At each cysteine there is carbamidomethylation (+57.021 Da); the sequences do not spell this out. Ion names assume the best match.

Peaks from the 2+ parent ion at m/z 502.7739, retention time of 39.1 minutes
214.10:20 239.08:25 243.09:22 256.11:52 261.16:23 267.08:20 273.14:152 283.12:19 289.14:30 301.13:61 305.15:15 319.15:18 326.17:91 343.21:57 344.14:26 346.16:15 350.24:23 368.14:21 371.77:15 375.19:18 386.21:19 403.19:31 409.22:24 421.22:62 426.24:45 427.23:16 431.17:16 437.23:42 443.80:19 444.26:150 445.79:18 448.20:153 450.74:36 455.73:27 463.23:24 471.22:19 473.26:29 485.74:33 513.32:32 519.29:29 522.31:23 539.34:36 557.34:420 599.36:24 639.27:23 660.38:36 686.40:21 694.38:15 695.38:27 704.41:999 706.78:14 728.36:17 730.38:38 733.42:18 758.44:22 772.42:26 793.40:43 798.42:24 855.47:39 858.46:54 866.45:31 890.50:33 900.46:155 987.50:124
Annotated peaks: 343.21 y3 +PAR; 444.26 y4 +T; 557.34 y5 +L; 704.41 y6 +F; 890.50 y7 +W; 301.13 b2 +NW; 448.20 b3 +F; 426.24 y4-H2O; 427.23 y4-NH3; 539.34 y5-H2O; 686.40 y6-H2O; 437.23 y7-NH3^2+; 283.12 b2-H2O; 431.17 b3-NH3; 273.14 a2
Putative peptide: NWFLTPAR
ID confidence: 99%
Close rivals: n/a
PTMs: none; Monoisotopic mass: 1003.5240 Da; Precursor mass error: +9.2 ppm; Backbone bonds with an ion: 5 of 7; Protein match: Aminopeptidase (SAMN05444388_11423, A0A1M5UJM0); Position in protein: 151-158; Residues whose order the peaks leave open: P6-R8

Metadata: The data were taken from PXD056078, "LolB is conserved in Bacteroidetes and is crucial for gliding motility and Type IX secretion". This sample is of Flavobacterium johnsoniae origin. Protease: trypsin. Tandem mass spectra were obtained on timsTOF Pro.